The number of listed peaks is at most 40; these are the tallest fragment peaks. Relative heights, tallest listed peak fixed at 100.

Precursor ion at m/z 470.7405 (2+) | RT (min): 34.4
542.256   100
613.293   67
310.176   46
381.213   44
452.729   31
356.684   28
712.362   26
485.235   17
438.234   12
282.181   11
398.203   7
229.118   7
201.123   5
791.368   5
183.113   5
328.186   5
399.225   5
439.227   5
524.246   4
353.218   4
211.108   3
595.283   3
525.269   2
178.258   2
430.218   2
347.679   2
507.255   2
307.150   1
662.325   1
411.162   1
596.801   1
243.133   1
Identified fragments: 398.20 y3 +HEL, 485.24 y4 +S, 542.26 y5 +G, 613.29 y6 +A, 307.15 y6 2+, 712.36 y7 +V, 356.68 y7 2+, 229.12 b2 +EV, 328.19 b3 +V, 399.23 b4 +A, 243.13 y2-H2O, 524.25 y5-H2O, 595.28 y6-H2O, 347.68 y7-H2O 2+, 211.11 b2-H2O, 310.18 b3-H2O, 381.21 b4-H2O, 438.23 b5-H2O, 525.27 b6-H2O, 662.33 b7-H2O, 791.37 b8-H2O, 201.12 a2, 411.16 internal-GSHE
Assignment: EVVAGSHEL
Match confidence: very high
Modifications: none
Monoisotopic mass: 939.4662 Da
Share of listed intensity explained: 86%
Protein's organism: Homo sapiens

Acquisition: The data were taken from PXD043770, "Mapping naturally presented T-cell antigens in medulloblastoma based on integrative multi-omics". Sample source (organism): Homo sapiens. Sample details: material: brain tumor tissue; clinical group: medulloblastoma; extract: HLA class I immunoprecipitation (W6/32). The peptides were measured without protease digestion. The mass spectrometer used was Orbitrap Fusion Lumos, with CID as the fragmentation method.